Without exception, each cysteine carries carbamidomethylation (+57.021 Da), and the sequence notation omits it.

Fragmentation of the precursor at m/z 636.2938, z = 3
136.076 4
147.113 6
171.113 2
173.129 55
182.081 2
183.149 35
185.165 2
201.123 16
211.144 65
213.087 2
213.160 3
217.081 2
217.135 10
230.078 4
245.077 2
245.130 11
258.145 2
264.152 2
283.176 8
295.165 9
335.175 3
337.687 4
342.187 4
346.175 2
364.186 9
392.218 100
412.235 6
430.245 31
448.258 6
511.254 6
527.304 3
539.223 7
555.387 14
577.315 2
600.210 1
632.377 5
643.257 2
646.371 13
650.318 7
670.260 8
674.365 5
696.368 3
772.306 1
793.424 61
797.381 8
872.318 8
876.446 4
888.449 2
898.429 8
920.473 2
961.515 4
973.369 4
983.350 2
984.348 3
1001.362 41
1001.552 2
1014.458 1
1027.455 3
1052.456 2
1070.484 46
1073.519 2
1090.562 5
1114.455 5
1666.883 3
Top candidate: NDTAHMSDELPGKFPFT
Confidence: very high
Mods: none
Molecular formula: C84H123N21O28S
Monoisotopic mass: 1905.8567 Da
Error: +1.5 ppm
Matched intensity: 29%
Bonds covered: 9 of 16
From protein: methylmalonyl-CoA mutase (NEMVEDRAFT_v1g238314, A7RHJ6)
Residues: 71-87
Species: Nematostella vectensis
Precursor neutral mass: 1905.860 Da
Fragment ions:
364.186  y3 +PFT
511.254  y4 +F
696.368  y6 +GK
793.424  y7 +P
230.078  b2 +ND
539.223  b5 +TAH
670.260  b6 +M
872.318  b8 +SD
1001.362  b9 +E
1114.455  b10 +L
346.175  y3-18
983.350  b9-18
973.369  a9
283.176  int PGK
430.245  int PGKF
674.365  int PGKFPF

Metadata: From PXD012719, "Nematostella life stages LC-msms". The sample derives from Nematostella vectensis. The peptides come from proteins digested with trypsin. The measurements were made on Q Exactive. The peak lists were processed by MaxQuant, which moves fragments of known charge to their 1+ m/z.